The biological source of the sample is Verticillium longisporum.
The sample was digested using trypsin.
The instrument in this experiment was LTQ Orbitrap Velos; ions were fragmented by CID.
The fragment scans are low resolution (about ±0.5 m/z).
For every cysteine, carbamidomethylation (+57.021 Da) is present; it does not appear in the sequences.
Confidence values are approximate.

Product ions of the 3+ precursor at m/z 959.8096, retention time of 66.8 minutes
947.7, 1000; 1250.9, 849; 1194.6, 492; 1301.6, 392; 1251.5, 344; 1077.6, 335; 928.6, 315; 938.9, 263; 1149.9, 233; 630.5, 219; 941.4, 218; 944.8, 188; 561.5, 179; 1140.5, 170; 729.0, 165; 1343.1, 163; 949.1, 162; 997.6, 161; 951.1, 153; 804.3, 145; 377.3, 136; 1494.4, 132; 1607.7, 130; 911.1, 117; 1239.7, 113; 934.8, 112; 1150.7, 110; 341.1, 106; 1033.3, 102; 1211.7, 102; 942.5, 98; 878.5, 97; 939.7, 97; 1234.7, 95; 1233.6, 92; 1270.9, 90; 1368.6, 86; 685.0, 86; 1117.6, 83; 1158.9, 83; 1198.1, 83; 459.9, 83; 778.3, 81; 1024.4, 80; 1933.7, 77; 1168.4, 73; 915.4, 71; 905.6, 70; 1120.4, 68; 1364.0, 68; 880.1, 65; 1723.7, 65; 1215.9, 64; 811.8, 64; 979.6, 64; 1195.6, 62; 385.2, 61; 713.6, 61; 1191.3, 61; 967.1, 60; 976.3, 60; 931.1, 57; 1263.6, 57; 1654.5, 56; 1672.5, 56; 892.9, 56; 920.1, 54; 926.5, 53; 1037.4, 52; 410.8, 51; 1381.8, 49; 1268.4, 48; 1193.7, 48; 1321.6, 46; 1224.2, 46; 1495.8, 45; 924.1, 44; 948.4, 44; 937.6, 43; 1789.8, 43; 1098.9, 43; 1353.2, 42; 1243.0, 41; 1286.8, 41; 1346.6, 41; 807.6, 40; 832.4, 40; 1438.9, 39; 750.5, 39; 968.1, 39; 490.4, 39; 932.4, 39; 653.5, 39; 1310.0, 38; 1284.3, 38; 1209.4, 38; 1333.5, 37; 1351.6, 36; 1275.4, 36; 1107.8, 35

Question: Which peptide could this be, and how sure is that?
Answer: YFAANDLGTDTVLLLDSAADSYAITTR
How sure: 99%

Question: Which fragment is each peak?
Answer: [(377.3, "y3"), (490.4, "y4"), (561.5, "y5"), (778.3, "b7-NH3"), (804.3, "b15^2"), (926.5, "y8"), (941.4, "b18^2"), (979.6, "y9-H2O"), (997.6, "y9"), (1033.3, "y20-H2O^2"), (1077.6, "b21^2"), (1098.9, "y21^2"), (1158.9, "b22^2"), (1194.6, "b23^2"), (1239.7, "y24-H2O^2"), (1250.9, "b24^2"), (1270.9, "y12"), (1284.3, "y25^2"), (1301.6, "b25^2"), (1381.8, "b13"), (1607.7, "b15")]

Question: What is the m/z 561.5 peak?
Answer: You are looking at y5 at m/z 561.5, which corresponds to the last 5 residues (AITTR), charge 1+.

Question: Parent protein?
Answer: 6-phosphogluconolactonase like protein (HYQ45_005096, A0A8I3ASR4), residues 178 to 204; the same sequence is also encoded elsewhere (other genes: 1).

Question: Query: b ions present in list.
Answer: b13, b15, b18, b21, b22, b23, b24 and b25.

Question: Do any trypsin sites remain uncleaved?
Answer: Zero missed sites.